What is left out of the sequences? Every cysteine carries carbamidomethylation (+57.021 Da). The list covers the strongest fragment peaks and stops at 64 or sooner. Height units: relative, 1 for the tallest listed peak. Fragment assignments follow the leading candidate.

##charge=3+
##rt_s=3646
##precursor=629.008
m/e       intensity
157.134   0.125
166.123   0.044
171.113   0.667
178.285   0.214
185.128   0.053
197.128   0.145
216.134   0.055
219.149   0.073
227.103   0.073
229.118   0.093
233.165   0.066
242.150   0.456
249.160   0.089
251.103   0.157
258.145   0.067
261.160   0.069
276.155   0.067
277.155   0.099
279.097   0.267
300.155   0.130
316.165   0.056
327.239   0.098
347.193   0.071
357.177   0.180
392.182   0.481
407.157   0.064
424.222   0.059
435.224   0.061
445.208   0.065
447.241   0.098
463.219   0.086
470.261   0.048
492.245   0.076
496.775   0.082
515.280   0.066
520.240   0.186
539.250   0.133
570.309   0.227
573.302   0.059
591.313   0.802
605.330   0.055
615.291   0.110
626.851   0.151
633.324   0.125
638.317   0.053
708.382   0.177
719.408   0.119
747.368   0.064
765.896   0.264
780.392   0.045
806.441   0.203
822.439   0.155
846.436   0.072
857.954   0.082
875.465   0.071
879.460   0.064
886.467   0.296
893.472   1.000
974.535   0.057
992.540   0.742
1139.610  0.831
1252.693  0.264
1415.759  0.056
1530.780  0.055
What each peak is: 276.155 y2; 347.193 y3; 591.313 y5; 719.408 y6; 806.441 y7; 447.241 y8 2+; 496.775 y9 2+; 1139.610 y10; 570.309 y10 2+; 1252.693 y11; 626.851 y11 2+; 1415.759 y12; 708.382 y12 2+; 1530.780 y13; 765.896 y13 2+; 822.439 y14 2+; 857.954 y15 2+; 886.467 y16 2+; 171.113 b2; 242.150 b3; 470.261 b5; 633.324 b6; 893.472 b8; 992.540 b9; 258.145 y2-H2O; 573.302 y5-H2O; 875.465 b8-H2O; 974.535 b9-H2O; 605.330 a6; 157.134 int. AL-CO; 185.128 int. AL; 216.134 int. SK; 229.118 int. LD; 233.165 int. LF-CO; 249.160 int. YL-CO; 251.103 int. DY-CO; 261.160 int. LF; 277.155 int. YL; 279.097 int. DY; 300.155 int. ALD; 316.165 int. PFA; 357.177 int. GALD; 392.182 int. LDY; 424.222 int. YLF; 445.208 int. PFAE; 463.219 int. ALDY; 539.250 int. DYLF
Likeliest peptide: LGALDYLFVSSKPFAEK
Conf.: 99%
Alternatives: n/a
Elemental formula: C90H137N19O25
Matched intensity: 86%
Backbone bonds with an ion: 14 of 16
Taxon: Escherichia coli

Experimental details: The material is from Escherichia coli. The study develops and validates false-discovery-rate estimation for protein-protein interactions identified by crosslinking mass spectrometry in E. coli. In this dataset, complexes affinity-purified from E. coli K12 strains with endogenously SPA-tagged RpoB, NusG or YacL were crosslinked with the photoactivatable crosslinker sulfo-SDA. Crosslinked peptides were separated by size exclusion and acquired per fraction in duplicate injections to map the binding site of YacL on RNA polymerase. Recorded for this sample: run type: fraction series; strain: K12; material: affinity pull-down eluate from cell lysate; genotype: SPA-tagged nusG; treatment: anti-FLAG pull-down, bait NusG; extract: sulfo-SDA crosslinked tryptic peptides, peptide size exclusion fraction; fraction: SEC fraction 08. The proteins were cleaved with trypsin. Instrument | Orbitrap Fusion Lumos.